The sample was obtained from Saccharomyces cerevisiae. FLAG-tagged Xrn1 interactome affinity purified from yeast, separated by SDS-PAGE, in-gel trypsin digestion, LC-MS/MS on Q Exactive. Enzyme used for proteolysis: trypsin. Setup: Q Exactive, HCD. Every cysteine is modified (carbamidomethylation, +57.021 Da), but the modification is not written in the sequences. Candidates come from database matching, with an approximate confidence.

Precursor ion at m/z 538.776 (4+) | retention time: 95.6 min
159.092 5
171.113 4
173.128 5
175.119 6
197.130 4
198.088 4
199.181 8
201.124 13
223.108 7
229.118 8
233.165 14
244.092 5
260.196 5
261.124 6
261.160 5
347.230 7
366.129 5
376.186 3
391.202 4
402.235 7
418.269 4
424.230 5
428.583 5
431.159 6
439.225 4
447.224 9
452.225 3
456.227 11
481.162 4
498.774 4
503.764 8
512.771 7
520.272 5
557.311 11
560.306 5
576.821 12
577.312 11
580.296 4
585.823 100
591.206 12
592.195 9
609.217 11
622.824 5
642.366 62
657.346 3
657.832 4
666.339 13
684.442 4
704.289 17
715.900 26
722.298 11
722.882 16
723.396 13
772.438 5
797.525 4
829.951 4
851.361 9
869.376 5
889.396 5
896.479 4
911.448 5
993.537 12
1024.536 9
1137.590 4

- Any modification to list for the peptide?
  No modifications to list.

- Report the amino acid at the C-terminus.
  K = lysine.

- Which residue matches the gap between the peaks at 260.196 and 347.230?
  The gap comes to 87.034. The residue that fits is serine (S), residue mass 87.032.

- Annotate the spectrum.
  y2 +IK = 260.196, y3 +S = 347.230, y4 +A = 418.269, y10++ = 557.311, y11++ +G = 585.823, y12++ +L = 642.366, y12+++ = 428.583, y13++ +F = 715.900, y14++ +L = 772.438, y15++ +D = 829.951, b2 +QD = 244.092, b5 +SYD = 609.217, b6 +L = 722.298, b7 +F = 869.376, y4-NH3++ = 201.124, y11-H2O++ = 576.821, y11-NH3++ = 577.312, b5-H2O = 591.206, b5-NH3 = 592.195, b6-H2O = 704.289, b7-H2O = 851.361, int LG = 171.113, int DL = 229.118, int LF-CO = 233.165, int LF = 261.160, int DSY = 366.129, int DLF = 376.186

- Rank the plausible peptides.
  QDSYDLFLGGFRPHTASIK
Chance of being right: 0.99

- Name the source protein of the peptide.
  Phosphatidylinositol-3-phosphatase SAC1 (SAC1, P32368), residues 495 to 513.

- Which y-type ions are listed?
  y2, y3, y4, y10, y11, y12, y13, y14 and y15.

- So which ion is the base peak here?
  m/z 585.823 corresponds to y11++, i.e. the last 11 residues (GGFRPHTASIK), charge 2+.

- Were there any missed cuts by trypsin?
  The peptide contains none.